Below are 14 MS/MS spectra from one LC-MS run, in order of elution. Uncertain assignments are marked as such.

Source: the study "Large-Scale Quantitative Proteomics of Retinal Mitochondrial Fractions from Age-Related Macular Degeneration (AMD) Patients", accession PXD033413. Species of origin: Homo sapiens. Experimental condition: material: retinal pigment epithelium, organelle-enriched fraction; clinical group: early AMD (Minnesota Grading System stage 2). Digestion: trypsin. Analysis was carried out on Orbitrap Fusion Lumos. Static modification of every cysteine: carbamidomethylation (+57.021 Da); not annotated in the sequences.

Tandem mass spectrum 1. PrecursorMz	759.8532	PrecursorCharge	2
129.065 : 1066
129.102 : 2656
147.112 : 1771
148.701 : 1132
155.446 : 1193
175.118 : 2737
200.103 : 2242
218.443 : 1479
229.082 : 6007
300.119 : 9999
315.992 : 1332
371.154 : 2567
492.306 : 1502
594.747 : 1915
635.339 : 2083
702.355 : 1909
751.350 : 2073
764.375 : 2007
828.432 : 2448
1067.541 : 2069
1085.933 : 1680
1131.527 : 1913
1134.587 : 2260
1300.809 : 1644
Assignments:
m/z 147.112: y1 +K
m/z 635.339: y6
m/z 764.375: y7 +E
m/z 229.082: b2 +[Formyl]-EA
m/z 300.119: b3 +A
m/z 371.154: b4 +A
m/z 129.102: y1-18
m/z 1131.527: y10-17
m/z 751.350: precursor-17^2
m/z 200.103: internal-AQ
Peptide call: [Formyl]-EAAAQQQESATTQK
Reliability: 40%

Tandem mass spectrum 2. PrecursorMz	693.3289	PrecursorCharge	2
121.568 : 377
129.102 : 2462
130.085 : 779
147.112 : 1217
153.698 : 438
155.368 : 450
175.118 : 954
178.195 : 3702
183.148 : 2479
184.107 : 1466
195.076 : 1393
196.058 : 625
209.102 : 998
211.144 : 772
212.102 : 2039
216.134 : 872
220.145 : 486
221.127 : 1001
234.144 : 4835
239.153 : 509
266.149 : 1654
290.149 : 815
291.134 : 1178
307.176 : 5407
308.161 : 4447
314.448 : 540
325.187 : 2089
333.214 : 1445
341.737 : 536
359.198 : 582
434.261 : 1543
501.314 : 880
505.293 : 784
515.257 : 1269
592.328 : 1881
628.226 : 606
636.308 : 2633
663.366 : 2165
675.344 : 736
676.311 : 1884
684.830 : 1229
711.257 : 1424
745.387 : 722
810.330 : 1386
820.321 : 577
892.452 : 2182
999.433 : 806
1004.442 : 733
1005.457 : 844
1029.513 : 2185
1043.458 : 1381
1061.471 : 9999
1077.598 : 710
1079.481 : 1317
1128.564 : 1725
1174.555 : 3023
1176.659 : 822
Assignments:
m/z 147.112: y1 +K
m/z 234.144: y2 +S
m/z 333.214: y3 +V
m/z 434.261: y4 +T
m/z 505.293: y5 +A
m/z 592.328: y6 +S
m/z 663.366: y7 +A
m/z 1004.442: y10 +D[Dehydrated]DE
m/z 1061.471: y11 +G
m/z 1174.555: y12 +L
m/z 636.308: y13^2 +P
m/z 212.102: b2 +NP
m/z 325.187: b3 +L
m/z 129.102: y1-18
m/z 130.085: y1-17
m/z 216.134: y2-18
m/z 1043.458: y11-18
m/z 195.076: b2-17
m/z 307.176: b3-18
m/z 308.161: b3-17
m/z 184.107: a2
m/z 183.148: internal-PL-28
m/z 211.144: internal-PL
Peptide call: NPLGD[Dehydrated]DEASATVSK
Reliability: 40%
Close rivals: NPLGDD[Dehydrated]EASATVSK (40%)
From protein: Rhodopsin (RHO, P08100)

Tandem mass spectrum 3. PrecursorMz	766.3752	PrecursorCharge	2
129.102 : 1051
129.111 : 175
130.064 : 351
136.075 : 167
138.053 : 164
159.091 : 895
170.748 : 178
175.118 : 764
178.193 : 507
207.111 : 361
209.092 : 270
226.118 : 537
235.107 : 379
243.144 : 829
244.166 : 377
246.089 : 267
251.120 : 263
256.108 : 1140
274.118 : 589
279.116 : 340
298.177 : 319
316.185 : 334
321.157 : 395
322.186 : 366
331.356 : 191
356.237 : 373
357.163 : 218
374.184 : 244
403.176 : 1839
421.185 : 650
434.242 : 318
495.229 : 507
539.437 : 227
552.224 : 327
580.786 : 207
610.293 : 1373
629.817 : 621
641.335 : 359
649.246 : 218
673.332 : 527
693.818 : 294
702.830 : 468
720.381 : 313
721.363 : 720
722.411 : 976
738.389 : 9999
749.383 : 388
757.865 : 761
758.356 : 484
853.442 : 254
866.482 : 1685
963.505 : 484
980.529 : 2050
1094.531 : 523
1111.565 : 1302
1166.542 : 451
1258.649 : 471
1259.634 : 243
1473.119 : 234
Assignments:
m/z 244.166: y2 +PK
m/z 641.335: y6
m/z 738.389: y7 +P
m/z 866.482: y8 +K
m/z 980.529: y9 +N
m/z 1111.565: y10 +M
m/z 1258.649: y11 +F
m/z 629.817: y11^2
m/z 673.332: y12^2 +S
m/z 274.118: b2 +WS
m/z 421.185: b3 +F
m/z 552.224: b4 +M
m/z 129.102: y1-18
m/z 720.381: y7-18
m/z 721.363: y7-17
m/z 963.505: y9-17
m/z 1094.531: y10-17
m/z 256.108: b2-18
m/z 403.176: b3-18
m/z 649.246: b5-17
m/z 757.865: precursor-17^2
m/z 207.111: internal-SF-28
m/z 235.107: internal-SF
m/z 243.144: internal-NK
m/z 246.089: internal-MN
m/z 251.120: internal-FM-28
m/z 279.116: internal-FM
m/z 374.184: internal-MNK
m/z 495.229: internal-PSD[Dehydrated]GR
m/z 159.091: Imm-W
Peptide call: WSFMNKPSD[Dehydrated]GRPK
Reliability: 70%
Close rivals: WSFMNKPS[Dehydrated]DGRPK (20%)
From protein: NADH dehydrogenase [ubiquinone] flavoprotein 1, mitochondrial (NDUFV1, P49821)

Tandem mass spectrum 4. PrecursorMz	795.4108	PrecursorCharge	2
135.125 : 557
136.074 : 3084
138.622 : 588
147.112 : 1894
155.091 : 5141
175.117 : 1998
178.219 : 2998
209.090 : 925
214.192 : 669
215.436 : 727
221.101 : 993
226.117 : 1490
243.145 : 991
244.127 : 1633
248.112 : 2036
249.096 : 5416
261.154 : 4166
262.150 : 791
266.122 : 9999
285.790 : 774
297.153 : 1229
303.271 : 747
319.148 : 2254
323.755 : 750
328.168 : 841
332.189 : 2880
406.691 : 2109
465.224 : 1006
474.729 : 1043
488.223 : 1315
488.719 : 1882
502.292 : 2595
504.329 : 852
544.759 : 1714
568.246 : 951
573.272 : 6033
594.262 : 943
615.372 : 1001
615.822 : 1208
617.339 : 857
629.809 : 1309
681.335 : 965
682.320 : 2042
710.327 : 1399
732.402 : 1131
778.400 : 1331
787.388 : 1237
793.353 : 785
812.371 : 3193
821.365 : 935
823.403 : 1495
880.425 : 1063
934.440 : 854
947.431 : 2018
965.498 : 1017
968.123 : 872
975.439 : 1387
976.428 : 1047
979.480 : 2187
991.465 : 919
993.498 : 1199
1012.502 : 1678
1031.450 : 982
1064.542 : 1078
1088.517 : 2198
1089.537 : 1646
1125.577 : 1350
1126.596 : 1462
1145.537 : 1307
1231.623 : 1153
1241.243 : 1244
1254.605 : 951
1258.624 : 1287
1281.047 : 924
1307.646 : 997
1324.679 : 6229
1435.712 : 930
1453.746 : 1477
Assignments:
m/z 147.112: y1 +K
m/z 261.154: y2 +N
m/z 332.189: y3 +A
m/z 502.292: y5 +GL
m/z 615.372: y6 +L
m/z 1012.502: y9 +D[Dehydrated]HY
m/z 1125.577: y10 +I
m/z 1324.679: y12 +AQ
m/z 266.122: b2 +HQ
m/z 465.224: b4 +AQ
m/z 812.371: b7 +ID[Dehydrated]H
m/z 406.691: b7^2
m/z 975.439: b8 +Y
m/z 488.223: b8^2
m/z 1088.517: b9 +L
m/z 544.759: b9^2
m/z 1145.537: b10 +G
m/z 573.272: b10^2
m/z 1258.624: b11 +L
m/z 629.809: b11^2
m/z 243.145: y2-18
m/z 244.127: y2-17
m/z 1307.646: y12-17
m/z 1435.712: y13-17
m/z 248.112: b2-18
m/z 249.096: b2-17
m/z 319.148: b3-18
m/z 136.074: Imm-Y
Peptide call: HQAQID[Dehydrated]HYLGLANK
Reliability: 85%
Mods: dehydration on D6 | Monoisotopic mass: 1588.8110 Da | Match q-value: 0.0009 | From protein: Reticulon-4 (RTN4, Q9NQC3)

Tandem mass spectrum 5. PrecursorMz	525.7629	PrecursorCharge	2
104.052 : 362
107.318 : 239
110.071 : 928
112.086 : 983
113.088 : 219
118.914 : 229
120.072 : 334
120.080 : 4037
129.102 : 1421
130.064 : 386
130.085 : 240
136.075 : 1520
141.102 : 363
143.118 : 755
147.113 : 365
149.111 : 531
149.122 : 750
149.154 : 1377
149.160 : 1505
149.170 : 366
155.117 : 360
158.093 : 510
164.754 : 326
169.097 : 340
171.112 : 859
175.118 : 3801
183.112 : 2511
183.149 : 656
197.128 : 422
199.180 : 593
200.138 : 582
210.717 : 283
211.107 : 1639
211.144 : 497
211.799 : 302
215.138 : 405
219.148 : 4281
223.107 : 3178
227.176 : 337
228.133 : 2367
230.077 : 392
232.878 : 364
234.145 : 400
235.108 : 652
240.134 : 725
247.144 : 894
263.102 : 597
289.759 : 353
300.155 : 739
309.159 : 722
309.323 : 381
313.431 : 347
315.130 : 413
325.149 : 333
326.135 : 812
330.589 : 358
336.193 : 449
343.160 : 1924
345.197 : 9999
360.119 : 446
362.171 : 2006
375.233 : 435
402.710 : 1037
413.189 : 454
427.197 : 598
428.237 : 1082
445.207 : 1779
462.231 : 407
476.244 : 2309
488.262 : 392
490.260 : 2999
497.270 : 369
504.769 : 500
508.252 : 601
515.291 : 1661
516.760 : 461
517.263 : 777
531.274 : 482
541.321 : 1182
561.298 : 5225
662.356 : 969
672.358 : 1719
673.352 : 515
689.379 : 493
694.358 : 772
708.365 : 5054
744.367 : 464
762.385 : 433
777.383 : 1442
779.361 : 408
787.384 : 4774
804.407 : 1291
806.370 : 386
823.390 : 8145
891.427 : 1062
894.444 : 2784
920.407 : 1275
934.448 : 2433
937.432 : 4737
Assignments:
m/z 175.118: y1 +R
m/z 375.233: y3 +TV
m/z 490.260: y4 +S[Formyl]
m/z 561.298: y5 +A
m/z 708.365: y6 +F
m/z 823.390: y7 +D
m/z 937.432: y8 +N
m/z 228.133: b2 +LN
m/z 343.160: b3 +D
m/z 158.093: y1-17
m/z 806.370: y7-17
m/z 920.407: y8-17
m/z 211.107: b2-17
m/z 325.149: b3-18
m/z 326.135: b3-17
m/z 200.138: a2
m/z 516.760: precursor-18^2
m/z 112.086: Imm-R-17
m/z 120.080: Imm-F
m/z 113.088: Imm-R-17 isotope
Peptide call: LNDFAS[Formyl]TVR
Reliability: 85%
Mods: formylation on S6 | Monoisotopic mass: 1049.5142 Da | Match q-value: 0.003 | From protein: Cytochrome c oxidase subunit 5A, mitochondrial (COX5A, P20674)

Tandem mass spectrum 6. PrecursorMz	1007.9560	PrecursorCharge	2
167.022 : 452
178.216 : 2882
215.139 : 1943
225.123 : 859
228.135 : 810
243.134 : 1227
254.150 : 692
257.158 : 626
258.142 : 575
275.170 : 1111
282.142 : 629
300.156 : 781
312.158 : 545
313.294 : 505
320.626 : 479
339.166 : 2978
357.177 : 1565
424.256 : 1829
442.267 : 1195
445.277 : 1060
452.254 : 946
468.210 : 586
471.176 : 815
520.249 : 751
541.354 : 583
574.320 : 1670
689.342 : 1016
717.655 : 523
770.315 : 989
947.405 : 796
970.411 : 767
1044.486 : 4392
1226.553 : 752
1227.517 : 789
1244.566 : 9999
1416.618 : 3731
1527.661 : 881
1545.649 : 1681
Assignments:
m/z 275.170: y2 +QK
m/z 445.277: y4 +GI
m/z 574.320: y5 +E
m/z 689.342: y6 +D
m/z 1044.486: y9 +PEE
m/z 1244.566: y11 +P[Oxidation]S
m/z 1416.618: y13 +GD
m/z 1545.649: y14 +E
m/z 243.134: b2 +EL
m/z 300.156: b3 +G
m/z 357.177: b4 +G
m/z 258.142: y2-17
m/z 1226.553: y11-18
m/z 225.123: b2-18
m/z 282.142: b3-18
m/z 339.166: b4-18
m/z 452.254: b5-18
m/z 215.139: a2
m/z 228.135: internal-LGG
m/z 471.176: internal-PEED
Peptide call: ELGGLEGDP[Oxidation]SPEEDEGIQK
Reliability: 70%

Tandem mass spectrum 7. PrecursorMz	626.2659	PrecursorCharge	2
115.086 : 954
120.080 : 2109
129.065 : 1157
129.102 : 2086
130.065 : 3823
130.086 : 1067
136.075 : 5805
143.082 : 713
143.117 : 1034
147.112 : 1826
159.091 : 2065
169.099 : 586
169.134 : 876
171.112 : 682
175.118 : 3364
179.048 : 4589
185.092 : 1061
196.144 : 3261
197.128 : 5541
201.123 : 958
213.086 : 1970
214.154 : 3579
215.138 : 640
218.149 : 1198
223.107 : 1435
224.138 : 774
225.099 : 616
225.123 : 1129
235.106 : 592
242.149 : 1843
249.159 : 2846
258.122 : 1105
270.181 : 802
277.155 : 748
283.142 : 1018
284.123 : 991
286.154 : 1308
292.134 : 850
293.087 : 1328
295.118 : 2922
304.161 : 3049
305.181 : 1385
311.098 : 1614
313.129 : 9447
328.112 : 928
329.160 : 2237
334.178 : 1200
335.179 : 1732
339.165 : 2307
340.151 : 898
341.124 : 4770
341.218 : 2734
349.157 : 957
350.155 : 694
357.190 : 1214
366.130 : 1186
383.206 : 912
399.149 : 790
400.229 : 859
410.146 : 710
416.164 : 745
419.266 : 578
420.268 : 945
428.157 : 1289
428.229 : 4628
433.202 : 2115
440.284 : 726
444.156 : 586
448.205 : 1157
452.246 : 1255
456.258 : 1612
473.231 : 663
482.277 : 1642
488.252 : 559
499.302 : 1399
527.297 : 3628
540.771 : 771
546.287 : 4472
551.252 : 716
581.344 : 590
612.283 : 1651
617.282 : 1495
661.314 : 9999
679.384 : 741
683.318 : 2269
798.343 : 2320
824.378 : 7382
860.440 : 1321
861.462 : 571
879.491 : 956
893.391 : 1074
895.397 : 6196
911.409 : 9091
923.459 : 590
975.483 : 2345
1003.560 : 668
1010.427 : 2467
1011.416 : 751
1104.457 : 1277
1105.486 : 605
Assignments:
m/z 175.118: y1 +R
m/z 304.161: y2 +E
m/z 433.202: y3 +E
m/z 546.287: y4 +I
m/z 661.314: y5 +D
m/z 824.378: y6 +Y
m/z 911.409: y7 +S
m/z 341.124: b3 +N[Ammonia-loss]GW
m/z 428.157: b4 +S
m/z 893.391: y7-18
m/z 410.146: b4-18
m/z 313.129: a3
m/z 366.130: internal-SYD
m/z 136.075: Imm-Y
m/z 159.091: Imm-W
Peptide call: N[Ammonia-loss]GWSYDIEER
Reliability: 70%

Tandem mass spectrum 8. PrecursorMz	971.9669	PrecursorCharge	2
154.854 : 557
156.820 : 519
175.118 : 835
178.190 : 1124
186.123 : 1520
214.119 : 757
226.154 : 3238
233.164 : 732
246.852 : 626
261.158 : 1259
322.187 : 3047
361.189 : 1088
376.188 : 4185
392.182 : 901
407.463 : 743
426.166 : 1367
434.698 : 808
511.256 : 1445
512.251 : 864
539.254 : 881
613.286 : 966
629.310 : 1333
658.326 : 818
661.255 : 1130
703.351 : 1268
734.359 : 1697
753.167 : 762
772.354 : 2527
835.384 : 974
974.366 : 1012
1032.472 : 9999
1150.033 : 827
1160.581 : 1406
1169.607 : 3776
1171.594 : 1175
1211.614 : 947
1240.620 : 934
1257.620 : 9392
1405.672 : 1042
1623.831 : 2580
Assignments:
m/z 175.118: y1 +R
m/z 772.354: y7
m/z 1032.472: y9 +PY
m/z 1160.581: y10 +K
m/z 1257.620: y11 +P
m/z 629.310: y11^2
m/z 261.158: b2 +LF
m/z 376.188: b3 +D
m/z 539.254: b4 +Y
m/z 1171.594: b9
m/z 1240.620: y11-17
m/z 233.164: a2
m/z 511.256: a4
m/z 226.154: internal-PK
m/z 426.166: internal-FDY
Peptide call: LFDYFPKPYPNS[Formyl]EAAR
Reliability: 80%

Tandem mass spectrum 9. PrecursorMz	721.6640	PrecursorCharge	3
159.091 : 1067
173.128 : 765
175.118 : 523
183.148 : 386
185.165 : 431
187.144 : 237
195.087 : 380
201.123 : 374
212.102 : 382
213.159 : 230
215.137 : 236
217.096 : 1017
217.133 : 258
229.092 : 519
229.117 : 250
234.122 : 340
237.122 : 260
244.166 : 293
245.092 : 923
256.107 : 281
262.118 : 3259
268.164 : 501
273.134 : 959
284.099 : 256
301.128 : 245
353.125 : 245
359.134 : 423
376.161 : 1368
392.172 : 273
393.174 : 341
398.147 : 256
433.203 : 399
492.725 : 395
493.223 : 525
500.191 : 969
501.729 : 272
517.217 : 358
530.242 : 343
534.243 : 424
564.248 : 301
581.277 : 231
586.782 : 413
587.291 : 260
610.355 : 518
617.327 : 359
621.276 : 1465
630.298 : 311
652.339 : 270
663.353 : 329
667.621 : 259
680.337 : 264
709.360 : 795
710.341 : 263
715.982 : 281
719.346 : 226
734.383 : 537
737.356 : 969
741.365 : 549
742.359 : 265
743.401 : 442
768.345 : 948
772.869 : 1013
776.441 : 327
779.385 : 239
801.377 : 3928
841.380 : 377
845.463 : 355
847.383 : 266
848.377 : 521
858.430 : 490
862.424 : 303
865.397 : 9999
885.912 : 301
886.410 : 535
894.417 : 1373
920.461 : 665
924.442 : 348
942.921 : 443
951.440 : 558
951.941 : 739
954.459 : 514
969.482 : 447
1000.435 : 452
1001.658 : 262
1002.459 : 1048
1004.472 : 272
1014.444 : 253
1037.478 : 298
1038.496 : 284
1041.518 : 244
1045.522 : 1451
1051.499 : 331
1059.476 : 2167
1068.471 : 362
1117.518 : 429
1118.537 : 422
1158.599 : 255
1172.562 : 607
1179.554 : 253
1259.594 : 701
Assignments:
m/z 175.118: y1 +R
m/z 392.172: y3 +GC
m/z 493.223: y4 +T
m/z 564.248: y5 +A
m/z 621.276: y6 +G
m/z 768.345: y7 +F
m/z 865.397: y8 +P
m/z 433.203: y8^2
m/z 1002.459: y9 +H
m/z 501.729: y9^2
m/z 1059.476: y10 +G
m/z 530.242: y10^2
m/z 1172.562: y11 +L
m/z 586.782: y11^2
m/z 1259.594: y12 +S
m/z 630.298: y12^2
m/z 772.869: y15^2 +GS[Formyl]L
m/z 801.377: y16^2 +G
m/z 894.417: y17^2 +W
m/z 951.440: y18^2 +N
m/z 262.118: b2 +FN
m/z 376.161: b3 +N
m/z 886.410: b17^2
m/z 847.383: y8-18
m/z 848.377: y8-17
m/z 492.725: y9-18^2
m/z 885.912: y17-17^2
m/z 942.921: y18-17^2
m/z 245.092: b2-17
m/z 359.134: b3-17
m/z 234.122: a2
m/z 715.982: precursor-17^3
m/z 173.128: internal-LS-28
m/z 195.087: internal-GH
m/z 201.123: internal-LS
m/z 229.092: internal-NN
m/z 229.117: internal-S[Formyl]L
m/z 273.134: internal-NW-28
m/z 301.128: internal-NW
m/z 159.091: Imm-W
m/z 951.941: y18^2 isotope
Peptide call: FNNWGGS[Formyl]LSLGHPFGATGCR
Reliability: 85%
Mods: formylation on S7 | Monoisotopic mass: 2161.9752 Da | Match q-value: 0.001 | From protein: Trifunctional enzyme subunit beta, mitochondrial (HADHB, P55084)

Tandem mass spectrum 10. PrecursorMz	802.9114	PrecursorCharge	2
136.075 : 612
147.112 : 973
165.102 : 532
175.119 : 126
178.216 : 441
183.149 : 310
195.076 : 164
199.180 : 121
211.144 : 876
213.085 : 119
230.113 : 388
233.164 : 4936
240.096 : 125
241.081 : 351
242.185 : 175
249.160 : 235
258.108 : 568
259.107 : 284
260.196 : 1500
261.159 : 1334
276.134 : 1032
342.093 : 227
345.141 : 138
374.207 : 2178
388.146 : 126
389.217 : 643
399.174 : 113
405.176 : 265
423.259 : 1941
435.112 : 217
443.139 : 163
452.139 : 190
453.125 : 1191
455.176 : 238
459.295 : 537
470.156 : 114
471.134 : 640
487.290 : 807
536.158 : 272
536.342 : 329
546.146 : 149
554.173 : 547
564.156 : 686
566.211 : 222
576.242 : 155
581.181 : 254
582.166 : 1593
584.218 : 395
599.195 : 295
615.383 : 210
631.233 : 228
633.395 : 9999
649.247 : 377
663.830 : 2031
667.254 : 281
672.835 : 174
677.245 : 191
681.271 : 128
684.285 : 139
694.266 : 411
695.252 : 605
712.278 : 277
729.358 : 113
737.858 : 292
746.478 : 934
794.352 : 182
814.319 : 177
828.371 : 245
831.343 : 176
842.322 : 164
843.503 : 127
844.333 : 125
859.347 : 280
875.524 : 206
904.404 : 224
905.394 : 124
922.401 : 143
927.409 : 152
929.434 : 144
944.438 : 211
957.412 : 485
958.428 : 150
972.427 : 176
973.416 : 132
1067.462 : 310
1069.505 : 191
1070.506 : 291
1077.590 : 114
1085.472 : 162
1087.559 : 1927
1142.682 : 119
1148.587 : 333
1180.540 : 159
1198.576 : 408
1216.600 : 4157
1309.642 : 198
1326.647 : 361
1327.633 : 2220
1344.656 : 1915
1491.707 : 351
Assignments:
m/z 147.112: y1 +K
m/z 260.196: y2 +L
m/z 423.259: y3 +Y
m/z 536.342: y4 +L
m/z 633.395: y5 +P
m/z 746.478: y6 +I
m/z 875.524: y7 +E
m/z 1087.559: y9 +D[Dehydrated]D
m/z 1216.600: y10 +E
m/z 1344.656: y11 +Q
m/z 672.835: y11^2
m/z 261.159: b2 +LF
m/z 389.217: b3 +Q
m/z 859.347: b7
m/z 972.427: b8 +I
m/z 242.185: y2-18
m/z 1326.647: y11-18
m/z 663.830: y11-18^2
m/z 737.858: y12-17^2
m/z 842.322: b7-17
m/z 233.164: a2
m/z 831.343: a7
m/z 944.438: a8
m/z 183.149: internal-IP-28
m/z 211.144: internal-IP
m/z 230.113: internal-QE-28
m/z 240.096: internal-QE-18
m/z 258.108: internal-QE
m/z 276.134: internal-FQ
m/z 342.093: internal-ED[Dehydrated]D
m/z 374.207: internal-PLY
m/z 405.176: internal-FQE
m/z 455.176: internal-D[Dehydrated]DEI
m/z 471.134: internal-ED[Dehydrated]DE
m/z 487.290: internal-IPLY
m/z 136.075: Imm-Y
Peptide call: LFQED[Dehydrated]DEIPLYLK
Reliability: 45%
Close rivals: LFQEDD[Dehydrated]EIPLYLK (45%)
From protein: Cytochrome c oxidase subunit 7A2, mitochondrial (COX7A2, P14406)

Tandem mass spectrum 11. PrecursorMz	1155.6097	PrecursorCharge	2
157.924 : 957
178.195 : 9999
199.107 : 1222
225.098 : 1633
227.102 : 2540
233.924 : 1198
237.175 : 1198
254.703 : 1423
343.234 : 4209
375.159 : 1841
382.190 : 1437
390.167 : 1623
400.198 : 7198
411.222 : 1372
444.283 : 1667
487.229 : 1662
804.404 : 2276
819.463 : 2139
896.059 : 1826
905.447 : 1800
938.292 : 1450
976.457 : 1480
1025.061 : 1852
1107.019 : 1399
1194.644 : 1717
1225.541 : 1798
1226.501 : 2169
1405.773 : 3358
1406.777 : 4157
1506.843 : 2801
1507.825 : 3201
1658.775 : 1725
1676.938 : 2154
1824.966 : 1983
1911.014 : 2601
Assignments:
m/z 343.234: y3 +PVK
m/z 444.283: y4 +T
m/z 819.463: y7 +FVE
m/z 1405.773: y12
m/z 1506.843: y13 +T
m/z 1676.938: y15 +GL
m/z 1911.014: y17 +SF
m/z 400.198: b3 +YVH
m/z 487.229: b4 +S
m/z 804.404: b7 +FGL
m/z 905.447: b8 +T
m/z 382.190: b3-18
m/z 199.107: internal-TP
m/z 225.098: internal-HS
m/z 1406.777: y12 isotope
Peptide call: YVHSFGLTPNYIVFVETPVK
Reliability: 90%
Mods: none | Monoisotopic mass: 2309.2096 Da | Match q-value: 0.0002 | From protein: Retinoid isomerohydrolase (RPE65, Q16518)

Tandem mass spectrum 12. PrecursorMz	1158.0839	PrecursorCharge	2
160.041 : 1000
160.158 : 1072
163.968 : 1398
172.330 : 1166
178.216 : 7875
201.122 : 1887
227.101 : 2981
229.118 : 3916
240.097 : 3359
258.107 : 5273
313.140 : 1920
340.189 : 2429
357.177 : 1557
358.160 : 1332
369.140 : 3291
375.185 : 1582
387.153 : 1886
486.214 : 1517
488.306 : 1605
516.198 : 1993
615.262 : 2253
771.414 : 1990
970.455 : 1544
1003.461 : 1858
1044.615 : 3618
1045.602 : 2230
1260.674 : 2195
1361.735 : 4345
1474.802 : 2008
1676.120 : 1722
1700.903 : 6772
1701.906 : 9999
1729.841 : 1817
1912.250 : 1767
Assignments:
m/z 488.306: y4
m/z 1044.615: y9
m/z 1260.674: y11 +S[Formyl]T
m/z 1361.735: y12 +T
m/z 1474.802: y13 +L
m/z 1700.903: y15 +PE
m/z 229.118: b2 +VE
m/z 358.160: b3 +E
m/z 486.214: b4 +Q
m/z 615.262: b5 +E
m/z 201.122: a2
m/z 369.140: internal-EEQ-18
m/z 387.153: internal-EEQ
m/z 1701.906: y15 isotope
Peptide call: VEEQEPELTS[Formyl]TPNFVVEVIK
Reliability: 30%
Close rivals: VEEQEPELTST[Formyl]PNFVVEVIK (10%)

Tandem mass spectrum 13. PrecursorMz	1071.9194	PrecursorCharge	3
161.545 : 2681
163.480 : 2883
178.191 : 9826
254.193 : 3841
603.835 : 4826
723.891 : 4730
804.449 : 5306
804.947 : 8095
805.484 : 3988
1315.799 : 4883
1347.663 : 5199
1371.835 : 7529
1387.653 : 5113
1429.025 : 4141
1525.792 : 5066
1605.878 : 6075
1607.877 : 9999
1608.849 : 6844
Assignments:
m/z 1607.877: y14
m/z 804.449: y14^2
m/z 603.835: b10^2
m/z 1605.878: b15
m/z 723.891: b13-17^2
m/z 804.947: y14^2 isotope
Peptide call: RLSIHVVTWNVASAAPPLDLSDLLQLNNR as its M+1 isotope
Reliability: 55%

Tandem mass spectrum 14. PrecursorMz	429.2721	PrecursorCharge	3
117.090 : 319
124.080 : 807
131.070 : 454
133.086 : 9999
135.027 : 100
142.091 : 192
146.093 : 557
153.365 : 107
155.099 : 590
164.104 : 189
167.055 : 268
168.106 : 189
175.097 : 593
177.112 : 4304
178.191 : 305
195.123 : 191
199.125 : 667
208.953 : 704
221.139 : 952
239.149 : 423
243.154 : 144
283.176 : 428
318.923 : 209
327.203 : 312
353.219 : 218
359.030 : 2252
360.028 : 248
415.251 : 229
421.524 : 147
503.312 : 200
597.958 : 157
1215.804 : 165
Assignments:
m/z 327.203: b4
Peptide call: AAALFIAKVKPVG as its M+1 isotope
Reliability: 45%